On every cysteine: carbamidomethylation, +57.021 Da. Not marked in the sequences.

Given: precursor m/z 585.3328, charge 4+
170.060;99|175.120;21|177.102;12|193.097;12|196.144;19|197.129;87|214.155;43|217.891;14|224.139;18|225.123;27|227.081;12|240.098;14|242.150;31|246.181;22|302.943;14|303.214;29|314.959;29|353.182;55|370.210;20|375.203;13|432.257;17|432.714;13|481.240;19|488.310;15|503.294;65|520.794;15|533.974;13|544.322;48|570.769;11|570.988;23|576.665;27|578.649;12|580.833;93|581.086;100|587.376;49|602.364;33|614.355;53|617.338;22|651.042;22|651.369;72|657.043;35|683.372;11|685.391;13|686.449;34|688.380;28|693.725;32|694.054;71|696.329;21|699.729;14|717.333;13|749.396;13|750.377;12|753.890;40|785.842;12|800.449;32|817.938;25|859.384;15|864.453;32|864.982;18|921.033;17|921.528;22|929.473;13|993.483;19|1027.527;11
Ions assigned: 246.18 [y2 +VK], 488.31 [y4 +EI], 587.38 [y5 +V], 686.45 [y6 +V], 544.32 [y10²⁺], 800.45 [y14²⁺], 533.97 [y14³⁺], 576.67 [y15³⁺ +Q], 921.03 [y16²⁺ +L], 614.36 [y16³⁺], 657.04 [y17³⁺ +Q], 699.73 [y18³⁺ +Q], 242.15 [b2 +QL], 370.21 [b3 +Q], 224.14 [b2-H2O], 225.12 [b2-NH3], 353.18 [b3-NH3], 481.24 [b4-NH3], 617.34 [b10-H2O²⁺], 753.89 [b13-H2O²⁺], 817.94 [b14-H2O²⁺], 214.16 [a2], 580.83 [precursor-H2O⁴⁺], 581.09 [precursor-NH3⁴⁺], 921.53 [y16²⁺ M+1]
Candidate sequences:
1. QLQQLQQLRDSGEKVVEIVK, very high
PTMs: none | Calculated monoisotopic mass: 2337.3016 Da | Intensity explained: 47% | Cleavages seen: 10 of 19 | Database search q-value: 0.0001 | Protein match: U4/U6.U5 tri-snRNP-associated protein 1 (SART1, O43290) | Residues: 511-530 | Taxon: Homo sapiens | Neutral mass: 2337.302 Da | Residues the ladder does not order: Q1-L2, Q7-D10, S11-K14, E17-I18, V19-K20

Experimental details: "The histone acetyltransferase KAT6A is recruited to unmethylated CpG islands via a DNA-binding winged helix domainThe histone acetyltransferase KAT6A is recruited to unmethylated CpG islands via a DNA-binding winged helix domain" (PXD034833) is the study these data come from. Source organism: Homo sapiens. Sample conditions: strain: HEK293; material: cells; extract: FLAG immunoprecipitation. The digesting enzyme was trypsin. Setup: Q Exactive HF, HCD.